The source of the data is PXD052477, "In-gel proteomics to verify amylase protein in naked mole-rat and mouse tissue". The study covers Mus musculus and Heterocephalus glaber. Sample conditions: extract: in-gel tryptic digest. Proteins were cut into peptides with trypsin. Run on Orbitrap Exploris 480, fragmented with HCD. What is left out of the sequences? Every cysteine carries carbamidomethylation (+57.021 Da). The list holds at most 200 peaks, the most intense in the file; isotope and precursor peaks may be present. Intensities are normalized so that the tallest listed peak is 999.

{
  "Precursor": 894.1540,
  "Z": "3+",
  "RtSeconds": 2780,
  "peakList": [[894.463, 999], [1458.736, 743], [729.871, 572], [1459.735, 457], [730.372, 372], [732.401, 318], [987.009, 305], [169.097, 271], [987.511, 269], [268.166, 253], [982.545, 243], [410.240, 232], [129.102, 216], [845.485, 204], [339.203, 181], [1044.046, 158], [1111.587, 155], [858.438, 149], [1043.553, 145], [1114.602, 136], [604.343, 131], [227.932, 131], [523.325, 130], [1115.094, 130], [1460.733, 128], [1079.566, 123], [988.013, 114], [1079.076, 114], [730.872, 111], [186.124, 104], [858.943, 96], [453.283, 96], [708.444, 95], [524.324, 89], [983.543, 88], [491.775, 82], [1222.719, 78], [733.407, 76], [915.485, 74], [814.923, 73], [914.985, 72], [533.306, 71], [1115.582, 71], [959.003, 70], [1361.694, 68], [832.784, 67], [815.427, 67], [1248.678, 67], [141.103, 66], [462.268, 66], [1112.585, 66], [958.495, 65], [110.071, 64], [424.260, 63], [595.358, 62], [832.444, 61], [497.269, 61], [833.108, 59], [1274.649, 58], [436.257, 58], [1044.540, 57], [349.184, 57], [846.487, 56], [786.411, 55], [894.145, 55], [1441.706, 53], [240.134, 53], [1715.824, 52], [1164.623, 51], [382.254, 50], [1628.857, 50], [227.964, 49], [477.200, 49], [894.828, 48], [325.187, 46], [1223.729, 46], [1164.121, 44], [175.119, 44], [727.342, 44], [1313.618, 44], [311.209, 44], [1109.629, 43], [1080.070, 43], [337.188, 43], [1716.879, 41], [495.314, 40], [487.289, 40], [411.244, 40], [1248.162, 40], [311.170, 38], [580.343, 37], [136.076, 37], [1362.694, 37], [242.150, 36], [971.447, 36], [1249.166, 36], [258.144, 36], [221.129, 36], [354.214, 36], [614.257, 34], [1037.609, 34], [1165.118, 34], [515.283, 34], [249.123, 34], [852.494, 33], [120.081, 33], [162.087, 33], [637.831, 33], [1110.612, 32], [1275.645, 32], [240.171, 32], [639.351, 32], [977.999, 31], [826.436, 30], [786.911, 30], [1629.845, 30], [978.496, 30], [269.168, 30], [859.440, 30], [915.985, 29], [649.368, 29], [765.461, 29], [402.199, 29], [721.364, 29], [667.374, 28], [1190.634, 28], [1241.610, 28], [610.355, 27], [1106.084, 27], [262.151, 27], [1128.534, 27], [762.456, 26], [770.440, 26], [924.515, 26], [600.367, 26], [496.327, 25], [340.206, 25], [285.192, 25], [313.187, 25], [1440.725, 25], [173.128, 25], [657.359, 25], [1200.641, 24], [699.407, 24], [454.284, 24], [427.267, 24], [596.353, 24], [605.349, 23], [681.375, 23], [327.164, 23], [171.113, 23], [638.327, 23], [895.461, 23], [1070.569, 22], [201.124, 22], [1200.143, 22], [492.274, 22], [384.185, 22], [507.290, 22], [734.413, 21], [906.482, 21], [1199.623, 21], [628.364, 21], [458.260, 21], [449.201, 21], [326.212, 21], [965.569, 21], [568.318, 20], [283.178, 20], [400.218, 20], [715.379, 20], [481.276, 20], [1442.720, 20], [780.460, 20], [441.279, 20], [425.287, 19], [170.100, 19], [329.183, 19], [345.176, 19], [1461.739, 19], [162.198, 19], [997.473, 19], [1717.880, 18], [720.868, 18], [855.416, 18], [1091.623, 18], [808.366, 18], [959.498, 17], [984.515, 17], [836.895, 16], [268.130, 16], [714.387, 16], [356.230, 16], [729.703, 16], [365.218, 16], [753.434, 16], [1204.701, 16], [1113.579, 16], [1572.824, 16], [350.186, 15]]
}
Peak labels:
ion	m/z
Imm-H	110.07
Imm-Y	136.08
b2-NH3	169.10
b2-NH3 isotope	170.10
internal AV	171.11
internal SL-CO	173.13
y1	175.12
b2	186.12
internal SL	201.12
internal LGS-H2O	240.13
internal IQ	242.15
internal LGS	258.14
y2	262.15
internal PAV	268.17
internal PAV isotope	269.17
b3	283.18
internal IQA	313.19
internal ALGS	329.18
b4-NH3	337.19
internal PAVA	339.20
internal PAVA isotope	340.21
internal GSLS	345.18
y3	349.18
y3 isotope	350.19
b4	354.21
internal PAVAA	410.24
internal PAVAA isotope	411.24
a5	425.29
b5-NH3	436.26
b5	453.28
b5 isotope	454.28
y4	462.27
internal PSYE	477.20
y9++	491.78
y9++ isotope	492.27
b6-NH3	507.29
internal PAVAAL	523.33
internal PAVAAL isotope	524.32
y5	533.31
b7	595.36
y6	604.34
y6 isotope	605.35
internal PSYEH	614.26
y11++	637.83
y11++ isotope	638.33
b8	708.44
y7-H2O	714.39
y7-NH3	715.38
y13-H2O++	720.87
y13-NH3++	721.36
internal PSYEHI	727.34
y13++	729.87
y13++ isotope	730.37
y13++ 2nd isotope	730.87
y7	732.40
y7 isotope	733.41
y7 2nd isotope	734.41
b9	765.46
y14++	786.41
y14++ isotope	786.91
y15++	814.92
y15++ isotope	815.43
y25+++	832.44
y25+++ isotope	832.78
y8	845.49
y8 isotope	846.49
b10	852.49
y16++	858.44
y16++ isotope	858.94
y16++ 2nd isotope	859.44
y17++	914.99
y17++ isotope	915.49
y17++ 2nd isotope	915.99
y18++	958.50
y18++ isotope	959.00
y18++ 2nd isotope	959.50
b11	965.57
y19-H2O++	978.00
y19-H2O++ isotope	978.50
y9	982.55
y9 isotope	983.54
y19++	987.01
y19++ isotope	987.51
y19++ 2nd isotope	988.01
y20++	1043.55
y20++ isotope	1044.05
y20++ 2nd isotope	1044.54
y21-NH3++	1070.57
y21++	1079.08
b13-H2O	1091.62
y22-NH3++	1106.08
b13	1109.63
y10	1111.59
y10 isotope	1112.59
y10 2nd isotope	1113.58
y22++	1114.60
y23++	1164.12
y23++ isotope	1164.62
y23++ 2nd isotope	1165.12
y24-H2O++	1190.63
b14-H2O	1204.70
b14	1222.72
b14 isotope	1223.73
y25++	1248.16
y11	1274.65
y11 isotope	1275.65
y12	1361.69
y12 isotope	1362.69
y13-H2O	1440.73
y13-NH3	1441.71
y13-NH3 isotope	1442.72
y13	1458.74
y13 isotope	1459.74
y13 2nd isotope	1460.73
y13 3rd isotope	1461.74
y15	1628.86
Matches:
* GKPAVAALGSLSGLPSYEHIQAALSSR (prob. 99%)
PTMs: none; Molecular formula: C118H194N34O37; Explained intensity: 71%; Neutral mass: 2679.440 Da; Residues the ladder does not order: G1-K2